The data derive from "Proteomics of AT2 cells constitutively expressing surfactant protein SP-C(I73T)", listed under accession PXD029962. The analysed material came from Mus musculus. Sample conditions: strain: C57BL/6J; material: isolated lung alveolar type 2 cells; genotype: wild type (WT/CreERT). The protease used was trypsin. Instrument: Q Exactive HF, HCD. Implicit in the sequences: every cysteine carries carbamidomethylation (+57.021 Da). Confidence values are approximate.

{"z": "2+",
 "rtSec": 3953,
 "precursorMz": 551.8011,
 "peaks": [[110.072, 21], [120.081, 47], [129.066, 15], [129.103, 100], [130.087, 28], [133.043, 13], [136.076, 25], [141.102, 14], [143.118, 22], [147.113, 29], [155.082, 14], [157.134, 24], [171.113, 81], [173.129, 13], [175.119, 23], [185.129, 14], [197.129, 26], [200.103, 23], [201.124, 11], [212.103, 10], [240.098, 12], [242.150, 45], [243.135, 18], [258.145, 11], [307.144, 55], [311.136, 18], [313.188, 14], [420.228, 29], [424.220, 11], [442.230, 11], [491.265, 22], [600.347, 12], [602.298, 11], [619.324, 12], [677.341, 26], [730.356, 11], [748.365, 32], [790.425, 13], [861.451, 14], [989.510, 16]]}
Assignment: LGALEQALCK (very high, 99%)
PTMs: only the fixed ones
Precursor mass error: +2.2 ppm
Matched intensity: 68%
Cleavages seen: 9 of 9
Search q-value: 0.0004
Protein's organism: Mus musculus
Explained peaks:
129.103  y1-H2O
171.113  b2
307.144  y2
242.150  b3
748.365  y6
147.113  y1
420.228  y3
130.087  y1-NH3
157.134  int AL-CO
200.103  int QA
491.265  y4
143.118  a2
243.135  int LE
989.510  y9
129.066  int GA
313.188  int QAL
185.129  int AL
861.451  y7
133.043  immonium C(cam)
619.324  y5
602.298  y5-NH3
442.230  int ALEQ
730.356  y6-H2O